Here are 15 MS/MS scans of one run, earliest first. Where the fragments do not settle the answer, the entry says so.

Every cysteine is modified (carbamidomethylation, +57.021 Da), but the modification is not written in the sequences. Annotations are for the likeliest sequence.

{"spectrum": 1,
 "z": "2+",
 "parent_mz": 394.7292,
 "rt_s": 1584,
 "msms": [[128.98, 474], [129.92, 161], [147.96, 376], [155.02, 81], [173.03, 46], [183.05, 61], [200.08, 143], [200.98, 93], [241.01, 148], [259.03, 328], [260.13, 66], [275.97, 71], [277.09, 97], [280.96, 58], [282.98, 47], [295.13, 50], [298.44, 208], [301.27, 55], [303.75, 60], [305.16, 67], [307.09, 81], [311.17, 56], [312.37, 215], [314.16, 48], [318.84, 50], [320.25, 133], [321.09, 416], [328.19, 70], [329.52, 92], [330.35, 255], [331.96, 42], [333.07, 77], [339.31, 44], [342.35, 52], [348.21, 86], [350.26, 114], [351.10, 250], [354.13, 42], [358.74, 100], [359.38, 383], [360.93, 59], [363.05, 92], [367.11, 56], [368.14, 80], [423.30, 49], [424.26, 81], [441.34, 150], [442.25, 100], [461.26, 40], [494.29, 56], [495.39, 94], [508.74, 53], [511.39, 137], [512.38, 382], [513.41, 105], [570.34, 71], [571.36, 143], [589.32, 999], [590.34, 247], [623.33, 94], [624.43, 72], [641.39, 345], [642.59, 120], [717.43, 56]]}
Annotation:
147.96 → y1+ +E
277.09 → y2+ +E
348.21 → y3+ +A
461.26 → y4+ +L
589.32 → y5+ +K
295.13 → y5++
717.43 → y6+ +K
359.38 → y6++
200.08 → b2+ +AK
328.19 → b3+ +K
441.34 → b4+ +L
512.38 → b5+ +A
641.39 → b6+ +E
183.05 → b2-NH3+
311.17 → b3-NH3+
423.30 → b4-H2O+
424.26 → b4-NH3+
494.29 → b5-H2O+
495.39 → b5-NH3+
623.33 → b6-H2O+
513.41 → b5+ isotope
590.34 → y5+ isotope
Interpretation: AKKLAEE, highly likely

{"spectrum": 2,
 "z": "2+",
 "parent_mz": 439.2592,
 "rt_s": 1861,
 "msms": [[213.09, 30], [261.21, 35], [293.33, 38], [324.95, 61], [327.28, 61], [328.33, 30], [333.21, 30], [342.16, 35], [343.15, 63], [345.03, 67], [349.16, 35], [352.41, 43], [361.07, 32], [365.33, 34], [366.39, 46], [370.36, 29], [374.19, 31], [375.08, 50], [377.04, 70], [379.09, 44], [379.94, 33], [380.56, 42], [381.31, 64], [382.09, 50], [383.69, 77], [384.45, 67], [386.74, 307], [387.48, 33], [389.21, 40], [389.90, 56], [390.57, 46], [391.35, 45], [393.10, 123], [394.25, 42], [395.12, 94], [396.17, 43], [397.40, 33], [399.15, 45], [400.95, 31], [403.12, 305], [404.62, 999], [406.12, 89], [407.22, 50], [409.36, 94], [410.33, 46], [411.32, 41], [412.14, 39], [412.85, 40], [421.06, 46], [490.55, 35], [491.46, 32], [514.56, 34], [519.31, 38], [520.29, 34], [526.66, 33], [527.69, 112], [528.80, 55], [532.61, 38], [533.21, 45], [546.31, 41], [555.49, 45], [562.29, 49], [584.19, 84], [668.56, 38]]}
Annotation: none made
Interpretation: none found

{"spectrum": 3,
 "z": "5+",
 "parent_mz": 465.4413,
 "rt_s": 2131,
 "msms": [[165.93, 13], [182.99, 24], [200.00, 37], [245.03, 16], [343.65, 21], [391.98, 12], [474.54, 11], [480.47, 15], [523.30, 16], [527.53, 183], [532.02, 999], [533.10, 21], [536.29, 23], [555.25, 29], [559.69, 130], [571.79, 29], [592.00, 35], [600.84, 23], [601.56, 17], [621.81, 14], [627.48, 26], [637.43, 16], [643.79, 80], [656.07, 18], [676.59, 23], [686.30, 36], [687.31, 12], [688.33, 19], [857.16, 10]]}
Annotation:
686.30 → y6+
343.65 → y6++
536.29 → y9++ +EQK
600.84 → y10++ +E
571.79 → y15+++
643.79 → y17+++ +SK
676.59 → y18+++ +V
200.00 → b2+ +AQ
182.99 → b2-NH3+
687.31 → y6+ isotope
Interpretation: AQPVSKPKESAEEQKPSKEPE, highly likely

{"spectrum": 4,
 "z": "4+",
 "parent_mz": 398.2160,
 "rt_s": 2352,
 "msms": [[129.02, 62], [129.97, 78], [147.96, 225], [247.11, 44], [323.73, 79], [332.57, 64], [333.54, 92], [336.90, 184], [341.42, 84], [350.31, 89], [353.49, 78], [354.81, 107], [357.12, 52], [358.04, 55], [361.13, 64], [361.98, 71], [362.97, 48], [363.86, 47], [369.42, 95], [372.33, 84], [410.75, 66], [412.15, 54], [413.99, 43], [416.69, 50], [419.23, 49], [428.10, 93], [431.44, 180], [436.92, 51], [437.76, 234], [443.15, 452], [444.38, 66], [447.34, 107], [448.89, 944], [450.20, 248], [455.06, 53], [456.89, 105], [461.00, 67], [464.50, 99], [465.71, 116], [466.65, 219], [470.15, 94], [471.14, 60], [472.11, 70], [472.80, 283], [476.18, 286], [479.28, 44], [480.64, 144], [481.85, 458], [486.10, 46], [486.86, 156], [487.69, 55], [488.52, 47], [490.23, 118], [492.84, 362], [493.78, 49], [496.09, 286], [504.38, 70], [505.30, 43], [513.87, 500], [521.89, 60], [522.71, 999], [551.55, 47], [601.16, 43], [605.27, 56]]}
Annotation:
147.96 → y1+ +E
247.11 → y2+ +V
605.27 → y5+ +SRD
450.20 → y11+++
492.84 → y12+++ +K
358.04 → b3+ +NKD
428.10 → b7++
448.89 → b11+++
481.85 → b12+++ +V
354.81 → b6-H2O++
Interpretation: NKDRLVKMSRDVE, highly likely

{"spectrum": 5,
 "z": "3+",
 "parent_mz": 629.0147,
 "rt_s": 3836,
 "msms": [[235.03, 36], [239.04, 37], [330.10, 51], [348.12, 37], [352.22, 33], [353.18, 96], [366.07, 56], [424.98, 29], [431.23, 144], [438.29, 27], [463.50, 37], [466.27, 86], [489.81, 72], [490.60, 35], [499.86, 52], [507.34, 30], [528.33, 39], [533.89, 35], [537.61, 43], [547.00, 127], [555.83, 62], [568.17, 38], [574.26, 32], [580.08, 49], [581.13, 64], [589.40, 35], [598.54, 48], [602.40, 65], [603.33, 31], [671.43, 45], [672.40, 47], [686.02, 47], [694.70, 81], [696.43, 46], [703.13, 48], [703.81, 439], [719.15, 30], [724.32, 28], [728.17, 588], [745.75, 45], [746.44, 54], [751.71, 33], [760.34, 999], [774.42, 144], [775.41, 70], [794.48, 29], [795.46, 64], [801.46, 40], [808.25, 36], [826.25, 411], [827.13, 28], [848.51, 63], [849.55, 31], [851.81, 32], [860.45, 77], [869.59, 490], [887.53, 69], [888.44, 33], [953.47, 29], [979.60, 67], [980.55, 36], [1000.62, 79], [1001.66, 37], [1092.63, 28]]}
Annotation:
235.03 → y2+ +SE
431.23 → y4+ +PV
672.40 → y6+ +KI
801.46 → y7+ +E
528.33 → b5+
696.43 → b7+ +PA
795.46 → b8+ +V
728.17 → b14++
826.25 → b16++ +PV
869.59 → b17++ +S
Interpretation: KTLGQPAVTSTEKIPVSE, almost certain

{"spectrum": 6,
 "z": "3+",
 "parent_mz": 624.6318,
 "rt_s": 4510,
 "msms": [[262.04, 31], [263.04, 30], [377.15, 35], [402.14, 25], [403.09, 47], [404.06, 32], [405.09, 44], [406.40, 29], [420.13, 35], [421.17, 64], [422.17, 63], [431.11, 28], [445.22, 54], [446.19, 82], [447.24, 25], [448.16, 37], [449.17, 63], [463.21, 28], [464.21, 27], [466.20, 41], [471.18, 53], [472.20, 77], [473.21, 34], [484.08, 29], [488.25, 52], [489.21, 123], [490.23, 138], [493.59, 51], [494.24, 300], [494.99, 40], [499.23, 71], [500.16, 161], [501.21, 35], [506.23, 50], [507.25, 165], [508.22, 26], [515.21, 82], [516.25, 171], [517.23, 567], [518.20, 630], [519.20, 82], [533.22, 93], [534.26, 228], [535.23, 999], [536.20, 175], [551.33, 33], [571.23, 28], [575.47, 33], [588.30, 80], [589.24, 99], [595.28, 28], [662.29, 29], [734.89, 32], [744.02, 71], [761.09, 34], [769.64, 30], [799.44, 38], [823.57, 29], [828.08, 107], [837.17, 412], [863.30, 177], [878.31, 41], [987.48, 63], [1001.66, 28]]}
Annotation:
405.09 → y3+ +EKE
533.22 → y4+ +Q
662.29 → y5+ +E
878.31 → y7+ +SE
744.02 → y12++
837.17 → y13++ +W
499.23 → b4+
863.30 → b14++
515.21 → y4-H2O+
516.25 → y4-NH3+
828.08 → y13-H2O++
489.21 → b8-NH3++ or b8-H2O++
Interpretation: AQWLKGYFSEEQEKE, highly likely

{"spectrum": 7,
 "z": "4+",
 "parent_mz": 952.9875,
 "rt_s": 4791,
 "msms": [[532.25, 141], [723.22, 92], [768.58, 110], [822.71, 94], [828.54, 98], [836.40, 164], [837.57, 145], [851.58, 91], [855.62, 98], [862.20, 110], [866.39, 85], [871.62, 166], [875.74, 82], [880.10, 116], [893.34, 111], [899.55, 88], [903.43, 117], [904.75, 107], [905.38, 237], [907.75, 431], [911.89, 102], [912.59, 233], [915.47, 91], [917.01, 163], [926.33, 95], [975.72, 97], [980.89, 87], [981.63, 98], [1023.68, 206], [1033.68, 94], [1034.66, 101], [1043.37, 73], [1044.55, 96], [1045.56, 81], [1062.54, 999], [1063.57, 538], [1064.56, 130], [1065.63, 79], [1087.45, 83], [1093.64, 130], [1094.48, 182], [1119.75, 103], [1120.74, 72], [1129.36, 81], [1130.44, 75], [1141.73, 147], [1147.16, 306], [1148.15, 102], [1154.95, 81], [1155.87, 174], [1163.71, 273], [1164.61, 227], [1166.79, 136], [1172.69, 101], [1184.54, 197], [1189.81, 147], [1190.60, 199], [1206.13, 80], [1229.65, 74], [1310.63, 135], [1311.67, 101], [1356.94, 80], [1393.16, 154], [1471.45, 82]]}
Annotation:
836.40 → y6+
1062.54 → y8+ +PE
1163.71 → y9+ +T
1310.63 → y10+ +F
1393.16 → y23++
1147.16 → y29+++
926.33 → b8+
1044.55 → y8-H2O+
1033.68 → b18-H2O++
1045.56 → y8-H2O+ isotope
1063.57 → y8+ isotope
1164.61 → y9+ isotope
1311.67 → y10+ isotope
Interpretation: QIECPLKGVTLLNSPRYNKDTAFTPEERQKFE, highly likely

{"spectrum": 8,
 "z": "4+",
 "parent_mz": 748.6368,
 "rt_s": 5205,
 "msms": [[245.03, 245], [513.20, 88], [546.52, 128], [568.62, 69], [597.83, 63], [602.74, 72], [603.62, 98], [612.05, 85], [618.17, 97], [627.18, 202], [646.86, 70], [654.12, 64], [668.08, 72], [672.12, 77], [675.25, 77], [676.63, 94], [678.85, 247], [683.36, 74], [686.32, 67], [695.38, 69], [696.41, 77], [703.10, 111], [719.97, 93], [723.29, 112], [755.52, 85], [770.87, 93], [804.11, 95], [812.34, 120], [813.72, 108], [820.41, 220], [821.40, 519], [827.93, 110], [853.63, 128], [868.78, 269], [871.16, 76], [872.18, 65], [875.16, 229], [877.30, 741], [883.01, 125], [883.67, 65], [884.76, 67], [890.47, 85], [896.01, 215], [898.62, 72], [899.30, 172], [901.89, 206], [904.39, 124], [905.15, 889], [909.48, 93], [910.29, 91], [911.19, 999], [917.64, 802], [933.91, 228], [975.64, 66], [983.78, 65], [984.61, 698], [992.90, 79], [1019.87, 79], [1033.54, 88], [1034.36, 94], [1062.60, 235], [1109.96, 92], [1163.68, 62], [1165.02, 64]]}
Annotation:
245.03 → y2+ +PE
719.97 → y12++
820.41 → y14++ +NS
877.30 → y15++ +L
933.91 → y16++ +L
821.40 → y22+++
917.64 → y24+++ +EC
904.39 → b16++
883.01 → b23+++
890.47 → y8-H2O+
723.29 → b6-H2O+
909.48 → b8-NH3+
513.20 → b4-H2O+ or b9++
1033.54 → y18++ or b18-H2O++
Interpretation: QIECPLKGVTLLNSPRYNKDTAFTPE, almost certain

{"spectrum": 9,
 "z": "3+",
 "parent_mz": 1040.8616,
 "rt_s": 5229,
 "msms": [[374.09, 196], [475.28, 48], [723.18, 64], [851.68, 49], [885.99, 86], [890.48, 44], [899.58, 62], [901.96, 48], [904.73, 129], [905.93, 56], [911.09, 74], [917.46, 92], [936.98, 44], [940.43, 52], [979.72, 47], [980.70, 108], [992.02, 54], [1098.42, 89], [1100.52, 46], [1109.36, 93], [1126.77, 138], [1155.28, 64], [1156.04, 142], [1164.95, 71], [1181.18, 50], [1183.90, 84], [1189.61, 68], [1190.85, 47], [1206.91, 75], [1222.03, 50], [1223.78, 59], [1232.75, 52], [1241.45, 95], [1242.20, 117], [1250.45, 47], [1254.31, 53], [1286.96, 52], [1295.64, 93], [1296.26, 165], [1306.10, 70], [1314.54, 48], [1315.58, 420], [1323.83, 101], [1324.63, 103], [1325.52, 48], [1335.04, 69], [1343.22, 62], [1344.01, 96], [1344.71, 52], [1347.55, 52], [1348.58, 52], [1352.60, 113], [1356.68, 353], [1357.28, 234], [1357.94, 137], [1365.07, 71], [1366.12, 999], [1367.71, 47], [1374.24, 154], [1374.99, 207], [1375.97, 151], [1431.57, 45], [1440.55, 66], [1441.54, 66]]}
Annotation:
374.09 → y3+ +PEE
475.28 → y4+ +T
1314.54 → y11+
1295.64 → y23++
917.46 → y24+++ +C
1352.60 → b12+
1323.83 → b23++
1374.24 → b24++ +T
1324.63 → a12+
1126.77 → y20++ or b10+
1241.45 → b22-H2O++ or b22-NH3++
Interpretation: QIECPLKGVTLLNSPRYNKDTAFTPEE, highly likely

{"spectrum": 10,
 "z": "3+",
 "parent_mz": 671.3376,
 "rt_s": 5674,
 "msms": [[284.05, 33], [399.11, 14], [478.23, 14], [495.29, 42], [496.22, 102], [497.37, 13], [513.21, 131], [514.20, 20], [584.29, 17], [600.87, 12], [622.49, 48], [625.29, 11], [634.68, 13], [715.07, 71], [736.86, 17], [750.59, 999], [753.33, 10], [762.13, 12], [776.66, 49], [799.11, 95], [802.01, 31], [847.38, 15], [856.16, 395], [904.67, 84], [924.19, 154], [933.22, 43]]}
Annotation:
513.21 → y5+
715.07 → b11++
750.59 → b12++ +A
799.11 → b13++ +P
904.67 → b15++ +PN
933.22 → b16++ +G
622.49 → b16+++
495.29 → y5-H2O+
496.22 → y5-NH3+
924.19 → b16-H2O++
497.37 → y5-NH3+ isotope
514.20 → y5+ isotope
Interpretation: [Gln->pyro-Glu]-QVQIWRRSYDIAPPNGE, highly likely

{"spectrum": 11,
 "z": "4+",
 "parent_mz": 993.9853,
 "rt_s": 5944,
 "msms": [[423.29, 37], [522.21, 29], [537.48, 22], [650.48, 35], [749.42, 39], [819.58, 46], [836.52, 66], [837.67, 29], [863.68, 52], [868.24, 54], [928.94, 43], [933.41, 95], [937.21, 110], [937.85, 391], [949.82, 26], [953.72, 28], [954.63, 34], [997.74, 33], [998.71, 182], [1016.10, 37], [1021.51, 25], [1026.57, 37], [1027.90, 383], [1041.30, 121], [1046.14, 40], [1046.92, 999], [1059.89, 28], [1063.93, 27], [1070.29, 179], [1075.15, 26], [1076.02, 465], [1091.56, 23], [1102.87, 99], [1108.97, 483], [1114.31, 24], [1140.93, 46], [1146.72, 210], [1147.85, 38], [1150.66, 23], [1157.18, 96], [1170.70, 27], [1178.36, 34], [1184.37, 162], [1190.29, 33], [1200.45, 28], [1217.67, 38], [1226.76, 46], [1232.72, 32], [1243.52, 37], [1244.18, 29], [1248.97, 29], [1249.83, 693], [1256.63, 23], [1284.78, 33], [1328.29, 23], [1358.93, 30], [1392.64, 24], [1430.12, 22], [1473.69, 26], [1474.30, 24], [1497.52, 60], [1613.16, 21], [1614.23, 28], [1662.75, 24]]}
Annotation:
1256.63 → y10+
1226.76 → y21++
998.71 → y26+++
1027.90 → y27+++ +S
1046.92 → y28+++ +G
1108.97 → y30+++ +VS
537.48 → b5+
650.48 → b6+ +L
749.42 → b7+ +V
836.52 → b8+ +S
933.41 → b19++
819.58 → b8-NH3+
1102.87 → y30-H2O+++ or y30-NH3+++
837.67 → b8+ isotope
Interpretation: NLPVILVSGSPNTNDLSSGHLLHHTLGTHDFEYQME, highly likely

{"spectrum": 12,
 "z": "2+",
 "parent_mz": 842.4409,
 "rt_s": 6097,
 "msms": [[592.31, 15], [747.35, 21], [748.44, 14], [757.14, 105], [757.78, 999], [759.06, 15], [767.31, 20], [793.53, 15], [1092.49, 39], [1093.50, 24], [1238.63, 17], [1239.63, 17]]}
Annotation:
767.31 → y6+
1092.49 → y9+ +PLD
757.78 → y13++
592.31 → b6+
1093.50 → y9+ isotope
Interpretation: VAPPNIPLDYAWAKE, about even

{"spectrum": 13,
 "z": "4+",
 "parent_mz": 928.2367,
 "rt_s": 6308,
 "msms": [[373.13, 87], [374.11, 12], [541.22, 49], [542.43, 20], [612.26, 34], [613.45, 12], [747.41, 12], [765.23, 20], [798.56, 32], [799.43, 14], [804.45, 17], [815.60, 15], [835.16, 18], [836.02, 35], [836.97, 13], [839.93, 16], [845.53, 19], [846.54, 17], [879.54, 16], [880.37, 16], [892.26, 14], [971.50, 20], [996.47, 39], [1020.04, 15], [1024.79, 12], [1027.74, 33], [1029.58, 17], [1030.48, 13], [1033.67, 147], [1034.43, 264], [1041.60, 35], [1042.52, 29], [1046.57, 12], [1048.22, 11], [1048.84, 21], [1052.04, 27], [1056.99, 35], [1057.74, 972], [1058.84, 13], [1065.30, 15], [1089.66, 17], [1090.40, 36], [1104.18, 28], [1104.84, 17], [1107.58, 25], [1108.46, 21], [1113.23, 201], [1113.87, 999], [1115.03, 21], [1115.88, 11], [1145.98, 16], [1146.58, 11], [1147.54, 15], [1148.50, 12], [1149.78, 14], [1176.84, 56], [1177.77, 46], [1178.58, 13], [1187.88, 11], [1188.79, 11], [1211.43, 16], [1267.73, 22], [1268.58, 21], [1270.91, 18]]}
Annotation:
373.13 → y3+ +PQE
541.22 → y5+ +PA
612.26 → y6+ +A
1176.84 → y11+
798.56 → b7+
1041.60 → b9+ +QD
765.23 → b20+++
1267.73 → b22++ +QI
1033.67 → b27+++
1113.23 → b30+++ +APA
374.11 → y3+ isotope
613.45 → y6+ isotope
799.43 → b7+ isotope
1042.52 → b9+ isotope
1177.77 → y11+ isotope
Interpretation: VDRVNVDQDTKDMLKSLGYDQIPVRVLAPAPQE, almost certain

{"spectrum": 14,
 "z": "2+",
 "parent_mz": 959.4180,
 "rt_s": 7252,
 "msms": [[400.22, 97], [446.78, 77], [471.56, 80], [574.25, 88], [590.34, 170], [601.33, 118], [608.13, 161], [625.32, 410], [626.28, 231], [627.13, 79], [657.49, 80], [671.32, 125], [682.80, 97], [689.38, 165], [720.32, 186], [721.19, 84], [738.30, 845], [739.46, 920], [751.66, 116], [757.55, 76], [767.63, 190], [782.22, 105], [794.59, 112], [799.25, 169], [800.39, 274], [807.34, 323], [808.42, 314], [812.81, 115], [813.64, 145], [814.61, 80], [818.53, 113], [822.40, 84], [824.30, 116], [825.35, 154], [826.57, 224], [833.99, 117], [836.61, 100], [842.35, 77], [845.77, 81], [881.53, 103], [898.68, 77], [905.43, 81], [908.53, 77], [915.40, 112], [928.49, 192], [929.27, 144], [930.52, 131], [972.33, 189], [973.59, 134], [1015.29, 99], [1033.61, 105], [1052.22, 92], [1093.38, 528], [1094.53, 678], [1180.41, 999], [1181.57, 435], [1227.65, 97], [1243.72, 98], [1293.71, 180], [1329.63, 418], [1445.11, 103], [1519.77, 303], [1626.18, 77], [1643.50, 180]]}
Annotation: none made
Interpretation: unknown

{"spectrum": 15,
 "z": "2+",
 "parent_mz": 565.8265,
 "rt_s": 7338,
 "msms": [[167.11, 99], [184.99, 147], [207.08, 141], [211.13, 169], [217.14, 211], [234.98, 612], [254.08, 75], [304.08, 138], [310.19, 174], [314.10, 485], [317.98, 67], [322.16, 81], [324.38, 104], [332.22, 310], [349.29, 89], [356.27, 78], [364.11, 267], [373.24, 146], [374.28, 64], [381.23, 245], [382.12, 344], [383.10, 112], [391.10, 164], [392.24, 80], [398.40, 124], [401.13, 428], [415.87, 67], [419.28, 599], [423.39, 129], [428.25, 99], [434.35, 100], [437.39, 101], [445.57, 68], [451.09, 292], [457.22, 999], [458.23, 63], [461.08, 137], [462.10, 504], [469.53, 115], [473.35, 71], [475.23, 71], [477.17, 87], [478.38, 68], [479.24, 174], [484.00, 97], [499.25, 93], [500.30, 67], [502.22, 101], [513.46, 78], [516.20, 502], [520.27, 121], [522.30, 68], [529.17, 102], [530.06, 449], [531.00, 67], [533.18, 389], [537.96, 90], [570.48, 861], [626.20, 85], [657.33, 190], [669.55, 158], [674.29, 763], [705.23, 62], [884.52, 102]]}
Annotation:
457.22 → y4+
570.48 → y5+ +L
669.55 → y6+ +V
234.98 → b2+ +AY
349.29 → b3+ +N
462.10 → b4+ +L
674.29 → b6+ +VL
884.52 → b8+ +PI
217.14 → b2-H2O+
657.33 → b6-NH3+
207.08 → a2+
458.23 → y4+ isotope
Interpretation: AYNLVLPIVE, highly likely

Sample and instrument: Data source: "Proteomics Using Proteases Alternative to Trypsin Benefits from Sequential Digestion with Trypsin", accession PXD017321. The sample was prepared from Schizosaccharomyces pombe OY26. Sample details: strain: oy26; material: whole cell lysate; extract: in-gel digest with GluC. For digestion, Glu-C was used. Which instrument and fragmentation? LTQ Orbitrap Elite and CID. Fragment m/z values are accurate only to about 0.5.